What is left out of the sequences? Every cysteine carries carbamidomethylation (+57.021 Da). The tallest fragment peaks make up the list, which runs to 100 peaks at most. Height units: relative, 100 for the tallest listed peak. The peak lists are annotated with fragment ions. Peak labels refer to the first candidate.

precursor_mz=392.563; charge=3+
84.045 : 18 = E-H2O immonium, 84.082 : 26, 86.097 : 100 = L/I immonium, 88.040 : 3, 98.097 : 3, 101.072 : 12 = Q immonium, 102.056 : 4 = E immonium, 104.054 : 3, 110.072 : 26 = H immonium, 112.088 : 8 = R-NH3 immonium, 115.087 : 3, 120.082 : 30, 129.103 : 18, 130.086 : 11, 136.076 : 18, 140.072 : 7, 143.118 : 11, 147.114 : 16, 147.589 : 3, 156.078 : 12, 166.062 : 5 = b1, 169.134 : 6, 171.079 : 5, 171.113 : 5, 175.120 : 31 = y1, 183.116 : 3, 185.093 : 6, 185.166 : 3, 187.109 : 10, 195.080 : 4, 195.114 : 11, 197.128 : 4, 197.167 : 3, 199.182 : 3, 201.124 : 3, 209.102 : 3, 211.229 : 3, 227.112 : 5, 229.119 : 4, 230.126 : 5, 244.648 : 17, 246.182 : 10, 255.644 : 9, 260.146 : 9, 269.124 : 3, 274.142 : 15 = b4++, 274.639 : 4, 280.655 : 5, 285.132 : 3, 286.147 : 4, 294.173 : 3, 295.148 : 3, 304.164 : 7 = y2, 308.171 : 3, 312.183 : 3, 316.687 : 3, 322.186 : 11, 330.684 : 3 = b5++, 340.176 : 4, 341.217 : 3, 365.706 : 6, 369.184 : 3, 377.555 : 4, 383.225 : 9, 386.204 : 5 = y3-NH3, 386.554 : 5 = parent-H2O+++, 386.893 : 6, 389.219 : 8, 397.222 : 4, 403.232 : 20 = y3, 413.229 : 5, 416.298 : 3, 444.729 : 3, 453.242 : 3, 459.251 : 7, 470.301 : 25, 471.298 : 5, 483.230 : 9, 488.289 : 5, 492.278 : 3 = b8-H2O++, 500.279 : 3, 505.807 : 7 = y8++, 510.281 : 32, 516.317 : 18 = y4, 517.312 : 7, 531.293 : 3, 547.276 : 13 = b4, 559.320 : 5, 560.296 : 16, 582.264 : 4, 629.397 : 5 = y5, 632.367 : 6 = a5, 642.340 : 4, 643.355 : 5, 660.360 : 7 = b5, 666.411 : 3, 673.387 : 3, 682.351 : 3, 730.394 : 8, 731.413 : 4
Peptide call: [Formyl]-HRPQLLVER [high, 85%]; another sequence or form [very low, 15%]
Monoisotopic mass: 1174.6571 Da | Intensity explained: 37% | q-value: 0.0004 | Observed mass: 1174.667 Da | Residues the ladder does not order: R2-Q4

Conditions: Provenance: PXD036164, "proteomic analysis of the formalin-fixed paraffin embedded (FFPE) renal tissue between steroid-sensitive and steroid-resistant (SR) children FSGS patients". Derived from Homo sapiens. The peptides result from digestion with trypsin. Instrument used: Q Exactive HF. Fragmentation used: HCD.